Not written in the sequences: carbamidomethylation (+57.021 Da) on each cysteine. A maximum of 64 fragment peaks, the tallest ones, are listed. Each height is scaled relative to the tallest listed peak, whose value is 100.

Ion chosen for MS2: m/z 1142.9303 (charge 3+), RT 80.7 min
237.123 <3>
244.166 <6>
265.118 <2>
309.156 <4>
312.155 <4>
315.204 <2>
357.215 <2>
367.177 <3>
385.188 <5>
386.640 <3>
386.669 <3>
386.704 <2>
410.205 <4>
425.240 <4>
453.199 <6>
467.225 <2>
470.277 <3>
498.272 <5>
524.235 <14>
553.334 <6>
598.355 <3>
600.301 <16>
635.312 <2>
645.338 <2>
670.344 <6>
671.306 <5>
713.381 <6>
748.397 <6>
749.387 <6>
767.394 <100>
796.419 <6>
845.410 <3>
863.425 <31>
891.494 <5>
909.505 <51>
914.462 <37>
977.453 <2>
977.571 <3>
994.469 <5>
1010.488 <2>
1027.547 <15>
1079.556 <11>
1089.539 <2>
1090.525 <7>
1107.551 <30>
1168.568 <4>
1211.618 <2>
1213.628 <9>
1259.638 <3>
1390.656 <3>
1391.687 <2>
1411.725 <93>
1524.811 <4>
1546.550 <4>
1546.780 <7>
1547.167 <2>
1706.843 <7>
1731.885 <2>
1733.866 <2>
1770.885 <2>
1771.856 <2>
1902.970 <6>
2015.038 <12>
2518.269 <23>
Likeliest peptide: GGLEKDPVLPPNTGPALDMIPTWIFPPEEAPK
Confidence: 90%
Close rivals: none in contention
Modifications: none
Formula: C159H244N36O46S
Calculated mass: 3425.7581 Da
Share of listed intensity explained: 70%
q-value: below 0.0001
From protein: Hexokinase (FUT82_04650, A0A0B7GQK8)
Residues: 36-67
Precursor neutral mass: 3425.769 Da
Order taken from the database: G1-D6, P7-V8, P10-L17, D18-M19, P21-T22, P27-E29, P31-K32
Peak assignments: 767.394 = y7, 1411.725 = y12, 909.505 = b9, 914.462 = y8, 2518.269 = y23, 600.301 = b6, 1027.547 = y9, 524.235 = int(PPEEA), 1213.628 = y10, 670.344 = y6, 796.419 = b8, 749.387 = y7-H2O, 453.199 = int(PPEE), 244.166 = y2, 1902.970 = b19, 385.188 = int(PTW), 891.494 = b9-H2O, 498.272 = int(IPTW), 425.240 = int(DPVL), 410.205 = int(PPNT), 309.156 = int(PPN), 1524.811 = y13, 312.155 = int(DPV), 367.177 = int(PTW-H2O), 1259.638 = y23^2, 1770.885 = y15, 645.338 = int(PTWIF), 467.225 = int(PPNTG), 315.204 = y3

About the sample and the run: The protease here was trypsin. Instrument used: Q Exactive.